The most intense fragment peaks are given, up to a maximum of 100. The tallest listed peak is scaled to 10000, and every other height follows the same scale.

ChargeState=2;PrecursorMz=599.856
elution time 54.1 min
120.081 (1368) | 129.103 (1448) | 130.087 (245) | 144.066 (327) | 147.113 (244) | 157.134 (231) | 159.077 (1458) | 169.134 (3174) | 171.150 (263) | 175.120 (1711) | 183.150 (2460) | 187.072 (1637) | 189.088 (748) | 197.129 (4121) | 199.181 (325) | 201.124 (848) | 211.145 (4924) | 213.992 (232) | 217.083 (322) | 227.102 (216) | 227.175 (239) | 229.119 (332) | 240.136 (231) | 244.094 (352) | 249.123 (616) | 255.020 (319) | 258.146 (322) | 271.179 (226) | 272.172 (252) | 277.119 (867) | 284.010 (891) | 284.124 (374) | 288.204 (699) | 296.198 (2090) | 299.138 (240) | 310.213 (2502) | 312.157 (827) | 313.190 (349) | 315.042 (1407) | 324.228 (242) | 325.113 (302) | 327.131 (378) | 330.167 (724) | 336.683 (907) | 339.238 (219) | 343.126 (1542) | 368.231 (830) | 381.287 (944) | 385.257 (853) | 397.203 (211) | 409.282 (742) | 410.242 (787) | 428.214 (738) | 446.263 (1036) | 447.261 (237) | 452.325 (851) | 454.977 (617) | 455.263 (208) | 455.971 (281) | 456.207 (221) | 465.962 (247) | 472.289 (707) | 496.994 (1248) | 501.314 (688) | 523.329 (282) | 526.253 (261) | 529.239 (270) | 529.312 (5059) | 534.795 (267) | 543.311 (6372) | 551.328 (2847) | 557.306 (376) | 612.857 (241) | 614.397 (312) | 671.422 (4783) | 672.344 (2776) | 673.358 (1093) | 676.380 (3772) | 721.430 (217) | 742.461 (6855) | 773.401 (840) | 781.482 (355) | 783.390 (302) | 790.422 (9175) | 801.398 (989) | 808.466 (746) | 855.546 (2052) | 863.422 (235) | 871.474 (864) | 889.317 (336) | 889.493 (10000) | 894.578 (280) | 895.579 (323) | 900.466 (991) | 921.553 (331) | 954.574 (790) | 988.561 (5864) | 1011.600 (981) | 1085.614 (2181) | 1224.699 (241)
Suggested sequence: LPVVNFGSPLR (prob. 0.99)
Mods: none
Explained intensity: 57%
Bond coverage: 10 of 10
Neutral mass: 1197.697 Da
What each peak is: {"y1": 175.120, "y2": 288.204, "y3": 385.257, "y4": 472.289, "y5": 529.312, "y6": 676.380, "y7": 790.422, "y8": 889.493, "y9": 988.561, "y10": 1085.614, "y10++": 543.311, "b2": 211.145, "b3": 310.213, "b4": 409.282, "b5": 523.329, "y2-NH3": 271.179, "y3-NH3": 368.231, "y4-NH3": 455.263, "y7-NH3": 773.401, "y8-H2O": 871.474, "y10-NH3++": 534.795, "a2": 183.150, "a4": 381.287, "int(PV-CO)": 169.134, "int(PV)": 197.129, "int(PVV)": 296.198, "int(VVN)": 313.190, "int(PVVN)": 410.242, "int(PVVNF)": 557.306, "immonium F": 120.081}

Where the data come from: The analysed material came from Homo sapiens. Dissociation method: HCD.